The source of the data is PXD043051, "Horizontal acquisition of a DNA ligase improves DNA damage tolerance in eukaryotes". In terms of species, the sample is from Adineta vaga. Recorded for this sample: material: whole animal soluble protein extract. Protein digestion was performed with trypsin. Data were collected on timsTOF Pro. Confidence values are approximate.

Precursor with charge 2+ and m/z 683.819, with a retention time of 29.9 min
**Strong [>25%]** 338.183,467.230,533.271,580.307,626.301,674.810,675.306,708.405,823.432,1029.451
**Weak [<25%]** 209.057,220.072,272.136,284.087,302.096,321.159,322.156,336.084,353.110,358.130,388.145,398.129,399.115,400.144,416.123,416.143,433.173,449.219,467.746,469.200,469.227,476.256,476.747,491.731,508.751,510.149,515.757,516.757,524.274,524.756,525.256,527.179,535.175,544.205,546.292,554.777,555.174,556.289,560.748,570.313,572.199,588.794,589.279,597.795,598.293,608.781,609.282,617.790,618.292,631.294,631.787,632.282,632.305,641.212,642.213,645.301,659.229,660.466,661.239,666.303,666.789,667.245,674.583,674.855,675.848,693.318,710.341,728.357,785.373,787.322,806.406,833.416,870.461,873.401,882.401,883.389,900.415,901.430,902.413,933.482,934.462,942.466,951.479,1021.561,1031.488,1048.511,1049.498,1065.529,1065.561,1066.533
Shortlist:
* DGENQDKIEYR (confident)
Elemental formula: C56H87N17O23; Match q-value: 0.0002; Observed mass: 1365.623 Da; Specificity: one end was not made by the enzyme; Residues the ladder does not order: Y10-R11
Ions assigned: 284.09 (b3-H2O), 302.10 (b3), 321.16 (y2-NH3), 338.18 (y2), 388.15 (a4), 398.13 (b4-H2O), 399.12 (b4-NH3), 416.14 (b4), 449.22 (y3-H2O), 467.23 (y3), 476.26 (y7²⁺), 524.27 (y8-H2O²⁺), 524.76 (y8-NH3²⁺), 525.26 (y8-NH3²⁺ 13C), 527.18 (b5-NH3), 533.27 (y8²⁺), 544.21 (b5), 580.31 (y4), 588.79 (y9-H2O²⁺), 589.28 (y9-NH3²⁺), 597.80 (y9²⁺), 598.29 (y9²⁺ 13C), 617.79 (y10-NH3²⁺), 618.29 (y10-NH3²⁺ 13C), 626.30 (y10²⁺), 641.21 (b6-H2O), 642.21 (b6-NH3), 659.23 (b6), 674.81 (prec-H2O²⁺), 675.31 (prec-NH3²⁺), 708.41 (y5), 787.32 (b7), 806.41 (y6-NH3), 823.43 (y6), 882.40 (b8-H2O), 883.39 (b8-NH3), 900.42 (b8), 933.48 (y7-H2O), 934.46 (y7-NH3), 951.48 (y7), 1029.45 (b9), 1048.51 (y8-NH3), 1065.53 (y8)